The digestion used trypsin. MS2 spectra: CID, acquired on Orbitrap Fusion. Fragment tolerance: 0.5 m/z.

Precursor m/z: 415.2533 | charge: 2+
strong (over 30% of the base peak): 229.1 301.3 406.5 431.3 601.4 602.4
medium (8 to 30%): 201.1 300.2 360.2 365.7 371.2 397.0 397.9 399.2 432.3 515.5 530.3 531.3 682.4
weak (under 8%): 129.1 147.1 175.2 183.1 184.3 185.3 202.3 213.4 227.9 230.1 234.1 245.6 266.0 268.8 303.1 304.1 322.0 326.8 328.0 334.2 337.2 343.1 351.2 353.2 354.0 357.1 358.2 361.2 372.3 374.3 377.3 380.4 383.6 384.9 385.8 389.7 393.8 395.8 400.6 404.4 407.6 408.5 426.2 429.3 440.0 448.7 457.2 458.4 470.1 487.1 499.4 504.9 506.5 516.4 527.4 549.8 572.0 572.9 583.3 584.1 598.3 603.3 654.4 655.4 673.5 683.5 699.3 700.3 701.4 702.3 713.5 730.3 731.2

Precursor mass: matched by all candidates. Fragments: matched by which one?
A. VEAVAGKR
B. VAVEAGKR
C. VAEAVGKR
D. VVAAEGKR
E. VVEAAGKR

VEAVAGKR, choice A. The number of matched b and y ions is 17 for A, 11 for B, 14 for C, 9 for D and 11 for E.

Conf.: 99%
Assigned peaks: 601.4 (y6) | 431.3 (y4) | 301.3 (y6 2+) | 406.5 (prec-H2O 2+) | 229.1 (b2) | 602.4 (y6 isotope) | 300.2 (b3) | 201.1 (a2) | 530.3 (y5) | 360.2 (y3) | 371.2 (a4) | 399.2 (b4) | 365.7 (y7 2+) | 432.3 (y4 isotope) | 531.3 (y5 isotope) | 175.2 (y1) | 361.2 (y3 isotope) | 655.4 (b7)